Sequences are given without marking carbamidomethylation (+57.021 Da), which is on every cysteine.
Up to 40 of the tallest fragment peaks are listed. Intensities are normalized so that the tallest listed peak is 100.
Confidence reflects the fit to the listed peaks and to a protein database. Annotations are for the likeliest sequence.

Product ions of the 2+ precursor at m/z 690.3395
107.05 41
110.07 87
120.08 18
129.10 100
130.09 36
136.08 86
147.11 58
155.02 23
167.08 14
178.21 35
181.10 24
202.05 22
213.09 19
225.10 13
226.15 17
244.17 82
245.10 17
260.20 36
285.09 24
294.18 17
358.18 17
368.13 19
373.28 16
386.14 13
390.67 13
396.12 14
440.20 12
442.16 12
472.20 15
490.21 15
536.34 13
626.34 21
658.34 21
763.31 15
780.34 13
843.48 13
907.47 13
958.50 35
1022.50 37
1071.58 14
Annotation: [(147.11, "y1+ +K"), (260.20, "y2+ +L"), (373.28, "y3+ +I"), (536.34, "y4+ +Y"), (907.47, "y7+ +SM[Oxidation]H"), (1022.50, "y8+ +D"), (245.10, "b2+ +M[Oxidation]P"), (358.18, "b3+ +I"), (129.10, "y1-H2O+"), (130.09, "y1-NH3+"), (843.48, "y7-CH4SO+"), (958.50, "y8-CH4SO+"), (1071.58, "y9-CH4SO+"), (181.10, "b2-CH4SO+"), (294.18, "b3-CH4SO+"), (780.34, "b7-CH4SO+"), (658.34, "p-CH4SO++"), (110.07, "imm(H)"), (136.08, "imm(Y)")]
Assignment: M[Oxidation]PIDSM[Oxidation]HYILK
Certainty: near certain
Other possibilities: -
Modifications: oxidation on M1 and oxidation on M6; Chemical formula: C61H98N14O18S2; Error: +1.4 ppm; Backbone bonds with an ion: 7 of 10; Measured neutral mass: 1378.664 Da

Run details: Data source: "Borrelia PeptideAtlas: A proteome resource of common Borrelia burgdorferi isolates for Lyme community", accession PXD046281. Sample from Borreliella burgdorferi.